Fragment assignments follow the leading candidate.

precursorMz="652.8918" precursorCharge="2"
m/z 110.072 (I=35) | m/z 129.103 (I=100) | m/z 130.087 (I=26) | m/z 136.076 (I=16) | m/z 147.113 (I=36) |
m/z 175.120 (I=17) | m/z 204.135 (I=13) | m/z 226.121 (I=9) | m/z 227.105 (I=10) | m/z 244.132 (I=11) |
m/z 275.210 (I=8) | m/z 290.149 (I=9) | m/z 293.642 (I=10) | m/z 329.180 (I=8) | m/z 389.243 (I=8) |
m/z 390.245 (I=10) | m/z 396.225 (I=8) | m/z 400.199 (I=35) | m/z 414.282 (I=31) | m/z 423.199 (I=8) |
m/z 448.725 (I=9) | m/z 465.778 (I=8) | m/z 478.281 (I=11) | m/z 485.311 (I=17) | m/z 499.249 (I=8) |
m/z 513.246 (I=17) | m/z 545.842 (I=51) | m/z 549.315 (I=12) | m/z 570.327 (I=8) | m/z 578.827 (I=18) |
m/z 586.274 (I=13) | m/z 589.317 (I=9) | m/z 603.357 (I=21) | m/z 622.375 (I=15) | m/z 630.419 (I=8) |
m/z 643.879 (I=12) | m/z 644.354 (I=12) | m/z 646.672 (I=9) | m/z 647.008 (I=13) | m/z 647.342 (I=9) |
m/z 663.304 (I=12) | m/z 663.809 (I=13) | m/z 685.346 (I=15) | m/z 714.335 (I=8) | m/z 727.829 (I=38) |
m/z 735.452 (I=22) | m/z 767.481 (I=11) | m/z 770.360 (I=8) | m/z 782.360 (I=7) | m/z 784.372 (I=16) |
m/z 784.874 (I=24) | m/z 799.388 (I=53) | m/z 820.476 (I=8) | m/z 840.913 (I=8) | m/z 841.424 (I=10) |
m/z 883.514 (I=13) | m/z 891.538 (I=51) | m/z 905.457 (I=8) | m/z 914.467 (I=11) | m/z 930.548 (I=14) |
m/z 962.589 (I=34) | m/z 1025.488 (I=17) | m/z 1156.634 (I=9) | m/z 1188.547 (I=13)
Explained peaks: y1-H2O at 129.103 | y9 at 891.538 | y11++ at 545.842 | y1 at 147.113 | imm(H) at 110.072 | y10 at 962.589 | y1-NH3 at 130.087 | y7 at 735.452 | y12++ at 603.357 | y5 at 485.311 | y6 at 622.375 | y2 at 204.135 | precursor-H2O++ at 643.879 | b8 at 820.476 | b6 at 570.327 | b4-H2O at 396.225
Interpretation: VDKAGVLHAPLGK (99%)
Elemental formula: C59H101N17O16; Intensity explained: 41%; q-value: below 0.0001; Protein: Large ribosomal subunit protein uL1 (rplA, Q727D0); Protein positions: 165-177; Taxon: Nitratidesulfovibrio vulgaris; Observed mass: 1303.769 Da; Order taken from the database: G5-V6, A9-L11

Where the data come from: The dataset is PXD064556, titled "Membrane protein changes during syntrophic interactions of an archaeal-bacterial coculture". The study covers Nitratidesulfovibrio vulgaris str. Hildenborough and Methanococcus maripaludis S2. Recorded for this sample: material: whole cells; medium: CCMA medium, anaerobic, 37 °C; time: stationary phase. The proteins underwent trypsin digestion. Acquired on Orbitrap Exploris 480 with HCD.